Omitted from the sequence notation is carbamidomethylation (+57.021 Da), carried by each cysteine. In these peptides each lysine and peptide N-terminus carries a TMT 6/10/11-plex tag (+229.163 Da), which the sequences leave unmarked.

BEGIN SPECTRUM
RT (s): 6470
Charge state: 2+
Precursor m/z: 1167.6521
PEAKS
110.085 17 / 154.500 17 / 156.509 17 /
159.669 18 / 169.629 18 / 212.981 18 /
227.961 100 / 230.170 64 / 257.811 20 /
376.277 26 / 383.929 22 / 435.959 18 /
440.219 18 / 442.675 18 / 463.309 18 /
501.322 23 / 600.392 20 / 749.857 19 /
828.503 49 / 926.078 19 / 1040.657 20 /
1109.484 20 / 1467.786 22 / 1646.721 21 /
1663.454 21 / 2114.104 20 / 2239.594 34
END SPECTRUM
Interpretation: TLGVIDVLSDMAGEGLASK
Certainty: 90%
Not ruled out: none close
Formula: C96[13C]8H178N22[15N]2O33S; Explained intensity: 31%; Cleavages seen: 6 of 18; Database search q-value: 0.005
Marked peaks: [(376.277, "y1 +K"), (463.309, "y2 +S"), (501.322, "b3 +TLG"), (600.392, "b4 +V"), (828.503, "b6 +ID"), (1040.657, "b8 +VL"), (230.170, "cleaved tag")]

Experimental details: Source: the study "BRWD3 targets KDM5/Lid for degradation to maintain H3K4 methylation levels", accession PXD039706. Sampled organism(s): Drosophila melanogaster. Experimental condition: material: embryos; time: 18-24 h after egg laying; extract: anti-HA immunoprecipitation; mixed conditions: BRWD3-HA IP and Oregon-R control IP, 3 replicates each. Proteins were digested with trypsin. Instrument used: Orbitrap Fusion. Fragmentation used: HCD.